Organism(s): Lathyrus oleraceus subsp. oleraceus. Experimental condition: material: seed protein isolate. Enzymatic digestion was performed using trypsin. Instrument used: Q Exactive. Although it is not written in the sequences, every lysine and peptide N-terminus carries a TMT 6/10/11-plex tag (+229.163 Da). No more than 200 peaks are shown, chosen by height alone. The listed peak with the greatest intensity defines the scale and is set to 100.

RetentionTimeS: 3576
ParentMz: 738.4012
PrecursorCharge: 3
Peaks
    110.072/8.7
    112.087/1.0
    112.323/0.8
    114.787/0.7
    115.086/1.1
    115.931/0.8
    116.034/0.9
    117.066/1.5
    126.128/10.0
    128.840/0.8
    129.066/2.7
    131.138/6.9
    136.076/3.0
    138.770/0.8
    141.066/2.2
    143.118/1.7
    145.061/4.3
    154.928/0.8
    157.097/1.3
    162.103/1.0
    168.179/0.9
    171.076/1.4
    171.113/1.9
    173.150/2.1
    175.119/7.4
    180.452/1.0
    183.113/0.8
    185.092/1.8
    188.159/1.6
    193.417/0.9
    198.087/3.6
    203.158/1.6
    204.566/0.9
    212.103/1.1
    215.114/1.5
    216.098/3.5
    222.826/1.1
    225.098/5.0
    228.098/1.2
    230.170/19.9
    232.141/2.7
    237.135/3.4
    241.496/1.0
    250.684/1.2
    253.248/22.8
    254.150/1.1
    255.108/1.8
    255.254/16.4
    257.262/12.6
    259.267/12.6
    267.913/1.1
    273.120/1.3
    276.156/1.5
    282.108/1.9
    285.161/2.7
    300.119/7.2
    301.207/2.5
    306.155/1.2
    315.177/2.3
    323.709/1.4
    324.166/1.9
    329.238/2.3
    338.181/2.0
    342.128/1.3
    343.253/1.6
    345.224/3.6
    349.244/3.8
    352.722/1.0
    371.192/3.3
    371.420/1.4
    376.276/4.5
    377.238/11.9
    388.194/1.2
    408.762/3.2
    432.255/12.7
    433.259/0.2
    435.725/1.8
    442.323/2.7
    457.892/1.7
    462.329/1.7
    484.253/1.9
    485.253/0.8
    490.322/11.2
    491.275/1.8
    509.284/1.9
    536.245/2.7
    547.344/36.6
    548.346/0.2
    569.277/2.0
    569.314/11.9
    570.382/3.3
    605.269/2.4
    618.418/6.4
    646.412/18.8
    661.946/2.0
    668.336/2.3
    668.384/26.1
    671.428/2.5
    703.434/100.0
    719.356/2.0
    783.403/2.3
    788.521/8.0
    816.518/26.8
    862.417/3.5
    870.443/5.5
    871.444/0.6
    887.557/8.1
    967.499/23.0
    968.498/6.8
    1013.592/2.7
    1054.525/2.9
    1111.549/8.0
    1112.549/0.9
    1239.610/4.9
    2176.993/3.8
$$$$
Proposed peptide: FLGVGLASGAGSPSDVHSLGR
Est. probability: 99%
Mass error: +0.7 ppm
Share of listed intensity explained: 75%
Protein: Pumilio 2 (KIW84_075680, A0A9D5A1C4)
Observed mass: 2212.182 Da
Assignments: 703.434 [b5], 547.344 [b3], 816.518 [b6], 668.384 [y6], 967.499 [y9], 230.170 [tag ion], 646.412 [b4], 432.255 [y4], 377.238 [b1], 569.314 [y5], 490.322 [b2], 126.128 [tag reporter], 110.072 [imm H], 887.557 [b7], 1111.549 [y11], 788.521 [a6], 175.119 [y1], 300.119 [PSD internal], 131.138 [tag reporter], 968.498 [y9 13C], 618.418 [a4], 870.443 [y8], 225.098 [HS internal], 1239.610 [y13], 145.061 [SG internal], 349.244 [a1], 345.224 [y3], 198.087 [ASG-H2O internal], 216.098 [ASG internal], 237.135 [VH internal], 1054.525 [y10], 232.141 [y2], 285.161 [y5^2], 1013.592 [b9-H2O], 536.245 [PSDVH internal], 129.066 [GA internal], 783.403 [y7], 338.181 [HSL internal], 282.108 [PSD-H2O internal], 484.253 [y9^2], 324.166 [VHS internal], 171.113 [LG internal], 185.092 [SP internal], 435.725 [y8^2], 462.329 [a2], 143.118 [LG-CO internal], 215.114 [y2-NH3], 276.156 [y5-H2O^2], 117.066 [SG-CO internal], 273.120 [SGAG internal], 157.097 [GV internal], 306.155 [VHS-H2O internal], 112.087 [imm R-NH3], 1112.549 [y11 13C], 871.444 [y8 13C], 433.259 [y4 13C], 548.346 [b3 13C]